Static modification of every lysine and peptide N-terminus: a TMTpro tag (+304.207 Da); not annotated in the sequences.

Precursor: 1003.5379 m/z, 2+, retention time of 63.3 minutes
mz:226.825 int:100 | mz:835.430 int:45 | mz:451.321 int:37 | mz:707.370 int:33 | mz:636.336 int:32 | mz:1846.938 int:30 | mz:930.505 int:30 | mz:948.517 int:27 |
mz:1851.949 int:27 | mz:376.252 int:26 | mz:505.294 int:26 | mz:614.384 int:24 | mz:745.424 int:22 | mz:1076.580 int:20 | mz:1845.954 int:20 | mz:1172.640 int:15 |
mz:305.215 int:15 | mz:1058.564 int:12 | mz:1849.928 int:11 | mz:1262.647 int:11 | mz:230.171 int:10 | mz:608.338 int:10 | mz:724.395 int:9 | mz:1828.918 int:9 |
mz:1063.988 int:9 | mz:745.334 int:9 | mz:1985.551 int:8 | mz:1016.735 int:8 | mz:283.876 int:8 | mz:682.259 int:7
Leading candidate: AEMAQIQGQMYK, probability 50% or AEMAQLQGQMYK, probability 50%
Neutral mass: 2005.061 Da
Labelled peaks for the first candidate:
- 305.22: cleaved tag
- 376.25: b1
- 451.32: y1
- 505.29: b2
- 608.34: a3
- 614.38: y2
- 636.34: b3
- 707.37: b4
- 745.42: y3
- 835.43: b5
- 930.51: y5
- 948.52: b6
- 1058.56: y6
- 1076.58: b7

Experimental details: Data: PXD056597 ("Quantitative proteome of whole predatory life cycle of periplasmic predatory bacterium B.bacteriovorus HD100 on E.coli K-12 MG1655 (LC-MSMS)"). The origin of the sample is Bdellovibrio bacteriovorus HD100. Sample conditions: strain: HD100 and K-12 MG1655; material: cell pellet; genotype: wild type; medium: Ca/HEPES buffer. Cleaved with trypsin. The spectra were recorded on Orbitrap Fusion Lumos.